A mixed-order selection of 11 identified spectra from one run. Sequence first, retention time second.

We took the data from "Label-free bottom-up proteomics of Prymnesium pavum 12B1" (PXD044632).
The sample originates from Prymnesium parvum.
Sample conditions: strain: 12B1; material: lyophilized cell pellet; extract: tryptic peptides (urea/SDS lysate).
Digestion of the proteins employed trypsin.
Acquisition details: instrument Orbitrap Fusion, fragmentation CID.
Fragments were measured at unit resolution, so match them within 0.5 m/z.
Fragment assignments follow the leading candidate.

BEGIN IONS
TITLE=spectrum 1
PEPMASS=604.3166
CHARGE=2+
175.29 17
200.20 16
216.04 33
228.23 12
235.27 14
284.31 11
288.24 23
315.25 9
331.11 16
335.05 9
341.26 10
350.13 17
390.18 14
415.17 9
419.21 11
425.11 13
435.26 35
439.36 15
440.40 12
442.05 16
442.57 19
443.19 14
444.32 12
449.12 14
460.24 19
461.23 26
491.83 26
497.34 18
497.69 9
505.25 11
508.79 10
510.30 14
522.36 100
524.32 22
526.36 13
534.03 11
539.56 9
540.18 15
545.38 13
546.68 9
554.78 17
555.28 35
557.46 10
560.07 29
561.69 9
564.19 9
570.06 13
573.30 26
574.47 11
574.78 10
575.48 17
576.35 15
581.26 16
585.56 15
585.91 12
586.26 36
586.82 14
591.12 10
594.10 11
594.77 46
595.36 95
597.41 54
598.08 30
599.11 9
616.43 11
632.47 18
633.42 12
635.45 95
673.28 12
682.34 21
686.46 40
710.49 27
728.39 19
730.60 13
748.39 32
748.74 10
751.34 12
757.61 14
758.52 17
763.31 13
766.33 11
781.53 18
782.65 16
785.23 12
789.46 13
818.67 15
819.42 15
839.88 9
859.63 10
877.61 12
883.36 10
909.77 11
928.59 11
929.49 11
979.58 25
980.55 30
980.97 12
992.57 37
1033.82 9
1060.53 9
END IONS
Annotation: y1 +R (175.29); y2 +L (288.24); y3 +F (435.26); y4 +S (522.36); y5 +L (635.45); y6 +I (748.39); y7 +E (877.61); y8 +D (992.57); b2 +TN (216.04); b3 +D (331.11); b4 +E (460.24); b5 +I (573.30); b6 +L (686.46); b5-H2O (555.28); p-H2O++ (595.36); b5 isotope (574.47)
Match: TNDEILSFLR [confident]
RT: 104.0 min

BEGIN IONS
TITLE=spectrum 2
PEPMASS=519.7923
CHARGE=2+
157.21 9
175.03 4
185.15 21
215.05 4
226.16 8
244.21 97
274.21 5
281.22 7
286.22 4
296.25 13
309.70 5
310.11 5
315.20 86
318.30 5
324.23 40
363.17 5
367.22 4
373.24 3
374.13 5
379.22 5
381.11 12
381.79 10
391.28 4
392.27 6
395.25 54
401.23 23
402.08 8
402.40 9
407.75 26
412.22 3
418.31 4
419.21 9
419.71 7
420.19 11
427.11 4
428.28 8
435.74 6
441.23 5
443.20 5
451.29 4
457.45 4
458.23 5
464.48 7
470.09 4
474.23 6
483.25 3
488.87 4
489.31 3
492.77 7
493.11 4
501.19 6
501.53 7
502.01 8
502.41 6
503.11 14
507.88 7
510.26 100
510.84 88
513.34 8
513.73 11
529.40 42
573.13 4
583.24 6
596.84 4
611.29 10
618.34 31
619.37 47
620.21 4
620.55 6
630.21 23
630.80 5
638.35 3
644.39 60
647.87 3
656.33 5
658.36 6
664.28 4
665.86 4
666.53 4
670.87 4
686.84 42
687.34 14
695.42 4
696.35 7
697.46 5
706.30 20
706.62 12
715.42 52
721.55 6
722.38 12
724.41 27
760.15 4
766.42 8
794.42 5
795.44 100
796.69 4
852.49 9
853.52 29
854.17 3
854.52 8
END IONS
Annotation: y2 +PK (244.21); y3 +A (315.20); y4 +I (428.28); y5 +T (529.40); y6 +D (644.39); y7 +A (715.42); y8++ +V (407.75); b3 +(-17.03)-QLV (324.23); b4 +A (395.25); b5 +D (510.26); b6 +T (611.29); b7 +I (724.41); b8 +A (795.44); y2-H2O (226.16); a3 (296.25); a4 (367.22); p-H2O++ (510.84)
Match: (-17.03)-QLVADTIAPK [confident]
RT: 81.2 min

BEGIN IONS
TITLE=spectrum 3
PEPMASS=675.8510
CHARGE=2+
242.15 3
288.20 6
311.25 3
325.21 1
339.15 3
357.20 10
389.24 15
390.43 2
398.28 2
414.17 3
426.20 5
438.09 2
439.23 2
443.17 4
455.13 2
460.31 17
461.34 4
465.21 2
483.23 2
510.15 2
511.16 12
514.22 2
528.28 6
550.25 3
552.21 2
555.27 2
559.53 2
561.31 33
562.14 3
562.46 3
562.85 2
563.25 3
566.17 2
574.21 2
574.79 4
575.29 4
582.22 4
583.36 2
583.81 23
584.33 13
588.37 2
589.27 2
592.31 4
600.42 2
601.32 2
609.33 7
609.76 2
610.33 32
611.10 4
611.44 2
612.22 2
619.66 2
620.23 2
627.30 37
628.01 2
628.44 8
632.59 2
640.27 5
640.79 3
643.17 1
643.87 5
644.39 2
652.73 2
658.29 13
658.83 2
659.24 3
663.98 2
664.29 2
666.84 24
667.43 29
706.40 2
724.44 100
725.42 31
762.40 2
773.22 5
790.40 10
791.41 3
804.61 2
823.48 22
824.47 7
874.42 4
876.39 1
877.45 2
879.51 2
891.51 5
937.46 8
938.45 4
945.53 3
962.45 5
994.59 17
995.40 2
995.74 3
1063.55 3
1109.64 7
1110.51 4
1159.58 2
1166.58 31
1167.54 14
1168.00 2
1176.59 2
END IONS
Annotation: y2 +IR (288.20); y3 +T (389.24); y4 +A (460.31); y5 +T (561.31); y6 +Y (724.44); y7 +V (823.48); y8 +N (937.46); y9 +G (994.59); y10 +D (1109.64); y11 +G (1166.58); y11++ (583.81); b3 +AIG (242.15); b4 +D (357.20); b5 +G (414.17); b6 +N (528.28); b7 +V (627.30); b8 +Y (790.40); b9 +T (891.51); b10 +A (962.45); b11 +T (1063.55); y6-H2O (706.40); b4-H2O (339.15); b6-H2O (510.15); b6-NH3 (511.16); b7-H2O (609.33); b7-NH3 (610.33); b9-NH3 (874.42); b10-NH3 (945.53); a8 (762.40); p-H2O++ (666.84); y3 isotope (390.43); y4 isotope (461.34); y5 isotope (562.14); y6 isotope (725.42); b8 isotope (791.41); y7 isotope (824.47); y8 isotope (938.45); y9 isotope (995.40); y10 isotope (1110.51); y11 isotope (1167.54)
Match: AIGDGNVYTATIR [confident]
RT: 66.6 min

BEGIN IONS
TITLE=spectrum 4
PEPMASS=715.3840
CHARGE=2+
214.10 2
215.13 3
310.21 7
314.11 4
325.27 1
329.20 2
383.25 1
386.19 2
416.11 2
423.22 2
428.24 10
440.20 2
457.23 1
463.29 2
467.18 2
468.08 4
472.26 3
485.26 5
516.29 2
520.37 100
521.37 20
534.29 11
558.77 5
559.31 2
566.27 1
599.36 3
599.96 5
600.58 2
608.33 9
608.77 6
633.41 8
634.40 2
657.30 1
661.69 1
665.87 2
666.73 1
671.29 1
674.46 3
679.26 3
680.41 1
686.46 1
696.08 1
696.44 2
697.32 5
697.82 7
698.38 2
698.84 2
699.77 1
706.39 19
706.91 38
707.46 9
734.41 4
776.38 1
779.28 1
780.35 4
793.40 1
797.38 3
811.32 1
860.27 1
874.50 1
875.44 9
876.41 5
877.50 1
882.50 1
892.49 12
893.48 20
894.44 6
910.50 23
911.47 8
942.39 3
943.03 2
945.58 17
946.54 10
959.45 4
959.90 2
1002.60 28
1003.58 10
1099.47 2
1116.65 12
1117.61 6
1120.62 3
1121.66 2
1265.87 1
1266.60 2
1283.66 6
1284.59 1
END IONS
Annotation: y2 +YK (310.21); y4 +PL (520.37); y5 +L (633.41); y6 +T (734.41); y8 +PN (945.58); y9 +G (1002.60); y10 +N (1116.65); y10++ (558.77); y11++ +V (608.33); b2 +VD (215.13); b3 +V (314.11); b4 +N (428.24); b5 +G (485.26); b8 +PNT (797.38); b9 +L (910.50); b11 +PL (1120.62); b12 +Y (1283.66); b7-NH3 (679.26); b8-NH3 (780.35); b9-H2O (892.49); b9-NH3 (893.48); b12-NH3 (1266.60); p-H2O++ (706.39); y4 isotope (521.37); y5 isotope (634.40); b7-NH3 isotope (680.41); b9-NH3 isotope (894.44); b9 isotope (911.47); y8 isotope (946.54); y9 isotope (1003.58); y10 isotope (1117.61); b11 isotope (1121.66); b12 isotope (1284.59)
Match: VDVNGPNTLPLYK [confident]
RT: 76.7 min

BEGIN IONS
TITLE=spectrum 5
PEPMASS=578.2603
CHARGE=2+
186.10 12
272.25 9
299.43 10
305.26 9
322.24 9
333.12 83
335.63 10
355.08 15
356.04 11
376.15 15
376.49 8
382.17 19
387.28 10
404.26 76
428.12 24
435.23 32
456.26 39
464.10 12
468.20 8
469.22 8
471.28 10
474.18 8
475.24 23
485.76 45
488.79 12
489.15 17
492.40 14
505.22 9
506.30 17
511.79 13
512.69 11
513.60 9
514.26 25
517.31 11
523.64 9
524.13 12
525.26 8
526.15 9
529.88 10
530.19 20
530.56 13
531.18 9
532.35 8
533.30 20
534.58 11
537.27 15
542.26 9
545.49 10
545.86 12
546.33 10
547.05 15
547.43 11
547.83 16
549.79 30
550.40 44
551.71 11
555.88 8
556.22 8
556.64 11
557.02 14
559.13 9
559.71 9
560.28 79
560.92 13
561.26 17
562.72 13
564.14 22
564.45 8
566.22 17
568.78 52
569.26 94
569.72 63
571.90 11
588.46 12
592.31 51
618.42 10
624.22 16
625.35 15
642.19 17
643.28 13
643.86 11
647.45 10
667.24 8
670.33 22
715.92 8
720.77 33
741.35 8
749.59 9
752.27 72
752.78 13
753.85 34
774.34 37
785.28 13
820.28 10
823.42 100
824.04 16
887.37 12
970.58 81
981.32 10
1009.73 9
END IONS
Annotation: y3 +TQR (404.26); y4 +T (505.22); y5 +S (592.31); y6++ +C(+57.02) (376.49); y7 +A (823.42); y8 +F (970.58); y8++ (485.76); b2 +NA (186.10); b3 +F (333.12); b5 +AC(+57.02) (564.14); b9 (981.32); a3 (305.26); y6 or b7 (752.27); p-H2O++ (569.26)
Match: NAFAC(+57.02)STTQR [confident]
RT: 26.5 min

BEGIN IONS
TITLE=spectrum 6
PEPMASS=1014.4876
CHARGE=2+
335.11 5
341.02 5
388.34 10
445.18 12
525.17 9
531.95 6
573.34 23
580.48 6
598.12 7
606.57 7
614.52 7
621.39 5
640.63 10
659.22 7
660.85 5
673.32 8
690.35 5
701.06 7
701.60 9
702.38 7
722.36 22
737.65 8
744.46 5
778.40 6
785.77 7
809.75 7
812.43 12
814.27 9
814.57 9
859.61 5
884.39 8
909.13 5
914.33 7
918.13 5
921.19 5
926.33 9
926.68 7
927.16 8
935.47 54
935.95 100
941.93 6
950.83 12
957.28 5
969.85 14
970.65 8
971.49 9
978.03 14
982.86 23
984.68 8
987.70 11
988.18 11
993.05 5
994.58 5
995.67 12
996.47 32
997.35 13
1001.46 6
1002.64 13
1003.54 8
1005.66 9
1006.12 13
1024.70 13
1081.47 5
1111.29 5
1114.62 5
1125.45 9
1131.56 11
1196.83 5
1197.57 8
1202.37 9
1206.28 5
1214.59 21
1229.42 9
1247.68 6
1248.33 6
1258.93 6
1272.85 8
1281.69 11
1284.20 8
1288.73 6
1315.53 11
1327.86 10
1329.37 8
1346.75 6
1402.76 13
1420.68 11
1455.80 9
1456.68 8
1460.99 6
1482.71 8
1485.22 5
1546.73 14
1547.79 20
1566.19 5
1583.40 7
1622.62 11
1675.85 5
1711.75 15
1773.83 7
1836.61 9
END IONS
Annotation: y4 (388.34); y5 +G (445.18); y6 +Q (573.34); y8 +LQ (814.57); y12 (1114.62); y15 +GGS (1315.53); y16 +S (1402.76); y18 +SG (1546.73); y19 +E (1675.85); y21++ +PP (935.95); b11 (914.33); b12 +G (971.49); b15 +SGV (1214.59); b17 +LQ (1455.80); b20 +QGA (1711.75); b4-H2O (335.11); p-H2O++ (1005.66); b17 isotope (1456.68)
Match: TGPPESGSGGSGSGVLQQGAAAR [confident]
RT: 47.3 min

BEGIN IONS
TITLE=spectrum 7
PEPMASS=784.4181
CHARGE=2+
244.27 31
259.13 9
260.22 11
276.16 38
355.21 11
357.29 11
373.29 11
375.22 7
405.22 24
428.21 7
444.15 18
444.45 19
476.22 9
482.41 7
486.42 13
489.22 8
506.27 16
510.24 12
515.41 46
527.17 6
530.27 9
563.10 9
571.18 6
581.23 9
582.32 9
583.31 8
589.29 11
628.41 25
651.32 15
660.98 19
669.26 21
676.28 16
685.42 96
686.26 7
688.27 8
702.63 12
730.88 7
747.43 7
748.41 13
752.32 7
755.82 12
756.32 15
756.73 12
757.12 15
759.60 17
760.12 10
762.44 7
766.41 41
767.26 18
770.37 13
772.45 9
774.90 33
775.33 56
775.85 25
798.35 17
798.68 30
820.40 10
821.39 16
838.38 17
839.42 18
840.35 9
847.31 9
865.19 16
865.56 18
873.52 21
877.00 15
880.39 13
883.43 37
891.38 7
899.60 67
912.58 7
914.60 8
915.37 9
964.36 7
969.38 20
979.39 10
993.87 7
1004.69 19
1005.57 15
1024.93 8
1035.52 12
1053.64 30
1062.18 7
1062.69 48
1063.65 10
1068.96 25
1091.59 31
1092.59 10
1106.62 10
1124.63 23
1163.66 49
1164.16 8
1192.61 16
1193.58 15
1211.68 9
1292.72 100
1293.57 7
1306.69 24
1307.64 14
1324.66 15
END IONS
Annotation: y2 +PK (244.27); y3 +L (357.29); y4 +S (444.45); y5 +A (515.41); y6 +I (628.41); y7 +G (685.42); y8 +L (798.68); y9 +T (899.60); y10 +Y (1062.69); y11 +T (1163.66); y12 +E (1292.72); b2 +FQ (276.16); b3 +E (405.22); b4 +T (506.27); b5 +Y (669.26); b6 +T (770.37); b7 +L (883.43); b9 +GI (1053.64); b10 +A (1124.63); b11 +S (1211.68); b12 +L (1324.66); b2-NH3 (259.13); b4-NH3 (489.22); b5-H2O (651.32); b6-H2O (752.32); b9-H2O (1035.52); b10-H2O (1106.62); b12-H2O (1306.69); a8 (912.58); p-H2O++ (775.33); y7 isotope (686.26); y10 isotope (1063.65); y12 isotope (1293.57)
Match: FQETYTLGIASLPK [confident]
RT: 95.0 min

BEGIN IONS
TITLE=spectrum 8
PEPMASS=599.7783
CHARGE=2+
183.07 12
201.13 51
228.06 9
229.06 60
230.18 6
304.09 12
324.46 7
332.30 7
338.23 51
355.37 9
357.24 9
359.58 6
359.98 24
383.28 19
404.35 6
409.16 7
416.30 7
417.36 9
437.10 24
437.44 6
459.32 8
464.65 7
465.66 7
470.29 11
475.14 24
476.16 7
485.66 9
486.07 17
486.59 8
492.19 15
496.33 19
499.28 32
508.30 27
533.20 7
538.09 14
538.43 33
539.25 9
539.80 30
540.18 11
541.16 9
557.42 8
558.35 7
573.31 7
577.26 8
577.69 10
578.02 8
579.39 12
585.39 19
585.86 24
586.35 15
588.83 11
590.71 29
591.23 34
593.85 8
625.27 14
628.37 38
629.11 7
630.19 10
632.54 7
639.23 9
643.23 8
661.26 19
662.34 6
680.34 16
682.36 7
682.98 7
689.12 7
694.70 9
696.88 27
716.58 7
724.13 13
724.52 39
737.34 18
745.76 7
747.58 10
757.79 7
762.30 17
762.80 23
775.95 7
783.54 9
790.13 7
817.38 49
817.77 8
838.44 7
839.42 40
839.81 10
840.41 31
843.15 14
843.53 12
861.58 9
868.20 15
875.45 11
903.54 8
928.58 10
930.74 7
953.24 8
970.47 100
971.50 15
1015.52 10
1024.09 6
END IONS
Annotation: y2 +YR (338.23); y3 +V (437.10); y4 +T (538.43); y5 +W (724.52); y6 +D (839.42); y7 +M (970.47); b2 +DL (229.06); b3 +M (359.98); b4 +D (475.14); b5 +W (661.26); b6 +T (762.30); b7 +V (861.58); b5-H2O (643.23); a2 (201.13); a3 (332.30); p-H2O++ (590.71); b4 isotope (476.16); y4 isotope (539.25); b5 isotope (662.34); y7 isotope (971.50)
Match: DLMDWTVYR [confident]
RT: 105.3 min

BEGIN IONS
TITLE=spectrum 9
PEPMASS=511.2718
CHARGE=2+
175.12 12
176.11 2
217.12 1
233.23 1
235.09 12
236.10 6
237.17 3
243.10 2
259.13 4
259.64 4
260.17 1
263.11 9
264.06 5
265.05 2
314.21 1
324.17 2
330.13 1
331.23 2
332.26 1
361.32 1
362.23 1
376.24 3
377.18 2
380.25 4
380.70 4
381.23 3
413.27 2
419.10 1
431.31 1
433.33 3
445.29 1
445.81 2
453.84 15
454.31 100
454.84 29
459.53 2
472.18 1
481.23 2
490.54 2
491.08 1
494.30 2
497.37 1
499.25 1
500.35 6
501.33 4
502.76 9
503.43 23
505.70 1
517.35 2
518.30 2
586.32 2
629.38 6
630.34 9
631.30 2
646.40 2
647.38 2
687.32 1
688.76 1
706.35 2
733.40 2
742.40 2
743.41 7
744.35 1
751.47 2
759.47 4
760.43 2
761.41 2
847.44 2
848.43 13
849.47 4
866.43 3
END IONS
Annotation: y1 +R (175.12); y4 +SVR (517.35); y4++ (259.13); y5 +E (646.40); y6 +L (759.47); y6++ (380.25); y7++ +F (453.84); b2 +DF (263.11); b3 +L (376.24); y4-NH3 (500.35); y5-NH3 (629.38); y6-NH3 (742.40); a2 (235.09); y6 isotope (760.43)
Match: DFLESVRR [confident]
RT: 57.6 min

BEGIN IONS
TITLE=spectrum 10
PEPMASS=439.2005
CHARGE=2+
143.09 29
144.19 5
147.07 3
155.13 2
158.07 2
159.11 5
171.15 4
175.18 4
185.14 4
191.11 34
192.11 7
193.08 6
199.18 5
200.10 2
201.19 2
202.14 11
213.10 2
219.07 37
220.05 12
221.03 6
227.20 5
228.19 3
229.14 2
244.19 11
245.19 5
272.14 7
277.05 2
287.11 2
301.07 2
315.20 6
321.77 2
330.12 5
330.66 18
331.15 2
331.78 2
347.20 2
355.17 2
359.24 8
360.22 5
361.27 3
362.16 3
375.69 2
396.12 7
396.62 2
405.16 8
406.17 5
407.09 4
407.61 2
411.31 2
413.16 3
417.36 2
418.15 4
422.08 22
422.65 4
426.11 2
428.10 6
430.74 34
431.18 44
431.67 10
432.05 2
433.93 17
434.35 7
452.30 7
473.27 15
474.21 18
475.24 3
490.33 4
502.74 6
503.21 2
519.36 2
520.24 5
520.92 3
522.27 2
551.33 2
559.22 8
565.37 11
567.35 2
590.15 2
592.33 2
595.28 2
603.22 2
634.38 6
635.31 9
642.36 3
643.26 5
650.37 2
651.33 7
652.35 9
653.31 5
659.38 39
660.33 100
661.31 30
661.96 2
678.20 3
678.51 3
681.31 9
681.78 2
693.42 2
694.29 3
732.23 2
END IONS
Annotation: y1 +R (175.18); y2 +P (272.14); y3 +S (359.24); y4 +N (473.27); y5 +W (659.38); y5++ (330.66); b2 +SM (219.07); b3 +W (405.16); y5-NH3 (642.36); a2 (191.11); p-NH3++ (431.18); imm W (159.11)
Match: SMWNSPR [confident]
RT: 42.9 min

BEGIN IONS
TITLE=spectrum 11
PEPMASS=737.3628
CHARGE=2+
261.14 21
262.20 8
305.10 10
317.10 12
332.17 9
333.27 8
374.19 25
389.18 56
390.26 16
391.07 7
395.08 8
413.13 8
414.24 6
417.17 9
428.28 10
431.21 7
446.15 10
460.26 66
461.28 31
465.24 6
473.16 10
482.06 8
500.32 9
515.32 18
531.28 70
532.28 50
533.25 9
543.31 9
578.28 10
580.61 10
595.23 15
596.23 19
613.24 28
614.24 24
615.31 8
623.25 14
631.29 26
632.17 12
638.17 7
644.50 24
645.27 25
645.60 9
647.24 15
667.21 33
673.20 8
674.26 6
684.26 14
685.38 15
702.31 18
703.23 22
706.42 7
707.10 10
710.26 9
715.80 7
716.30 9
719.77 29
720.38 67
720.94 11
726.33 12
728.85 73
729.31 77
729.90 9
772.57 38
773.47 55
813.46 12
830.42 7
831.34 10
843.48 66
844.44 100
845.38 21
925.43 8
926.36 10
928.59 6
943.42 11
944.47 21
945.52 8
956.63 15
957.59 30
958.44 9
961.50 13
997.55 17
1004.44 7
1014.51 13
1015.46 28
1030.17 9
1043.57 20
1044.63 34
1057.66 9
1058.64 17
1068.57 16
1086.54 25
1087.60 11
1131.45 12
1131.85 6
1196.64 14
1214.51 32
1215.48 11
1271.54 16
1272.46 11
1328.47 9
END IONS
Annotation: y3 +GGK (261.14); y4 +A (332.17); y5 +G (389.18); y6 +A (460.26); y7 +A (531.28); y8 +L (644.50); y9 +Q (772.57); y10 +A (843.48); y11 +L (956.63); y12 +S (1043.57); b6 (431.21); b8 +SL (631.29); b9 +A (702.31); b10 +Q (830.42); b11 +L (943.42); b12 +A (1014.51); b6-H2O (413.13); b8-H2O (613.24); b9-H2O (684.26); b11-H2O (925.43); p-H2O++ (728.85); p-NH3++ (729.31); y5 isotope (390.26); b8 isotope (632.17)
Match: GGDGGSSLAQLAAGAGGK [confident]
RT: 68.3 min